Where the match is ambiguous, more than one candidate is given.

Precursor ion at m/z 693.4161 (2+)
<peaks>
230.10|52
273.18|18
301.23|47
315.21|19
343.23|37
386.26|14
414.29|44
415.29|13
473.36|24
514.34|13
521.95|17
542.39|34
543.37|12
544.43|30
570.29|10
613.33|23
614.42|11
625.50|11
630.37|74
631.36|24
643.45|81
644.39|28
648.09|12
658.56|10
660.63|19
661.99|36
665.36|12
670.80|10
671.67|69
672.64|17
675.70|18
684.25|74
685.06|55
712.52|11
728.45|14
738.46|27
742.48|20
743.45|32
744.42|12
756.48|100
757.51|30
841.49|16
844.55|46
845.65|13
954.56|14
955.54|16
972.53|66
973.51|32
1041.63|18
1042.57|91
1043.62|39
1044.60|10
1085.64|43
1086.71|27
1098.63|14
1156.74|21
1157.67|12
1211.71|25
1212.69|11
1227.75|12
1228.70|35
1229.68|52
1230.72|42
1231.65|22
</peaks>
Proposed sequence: [TMT6plex]-AIQTLPTSGIR
Estimated probability: 99%
Elemental formula: C58[13C]4H109N16[15N]O18 | Precursor mass error: -4.7 ppm | Backbone bonds with an ion: 9 of 10 | Organism: Synechococcus elongatus | Neutral mass: 1384.818 Da | Order not shown by the fragments: P6-T7
Peak labels: 630.37 is y6, 743.45 is y7 +L, 844.55 is y8 +T, 972.53 is y9 +Q, 1085.64 is y10 +I, 301.23 is b1 +[TMT6plex]-A, 414.29 is b2 +I, 542.39 is b3 +Q, 643.45 is b4 +T, 756.48 is b5 +L, 954.56 is b7 +PT, 1041.63 is b8 +S, 1098.63 is b9 +G, 1211.71 is b10 +I, 613.33 is y6-17, 955.54 is y9-17, 625.50 is b4-18, 738.46 is b5-18, 273.18 is a1, 386.26 is a2, 514.34 is a3, 728.45 is a5, 684.25 is precursor-18^2, 415.29 is b2 13C, 614.42 is y6-17 13C, 631.36 is y6 13C, 644.39 is b4 13C, 744.42 is y7 13C, 757.51 is b5 13C, 845.65 is y8 13C, 973.51 is y9 13C, 1086.71 is y10 13C, 1212.69 is b10 13C

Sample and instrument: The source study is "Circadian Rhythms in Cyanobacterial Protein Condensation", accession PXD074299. Source organism: Synechococcus elongatus PCC 7942 = FACHB-805. Sample details: strain: PCC 7942; time: dusk; extract: insoluble pellet fraction. Digestion: trypsin. The mass spectrometer used was Orbitrap Fusion Lumos, with CID as the fragmentation method. The fragment scans are low resolution (about ±0.5 m/z).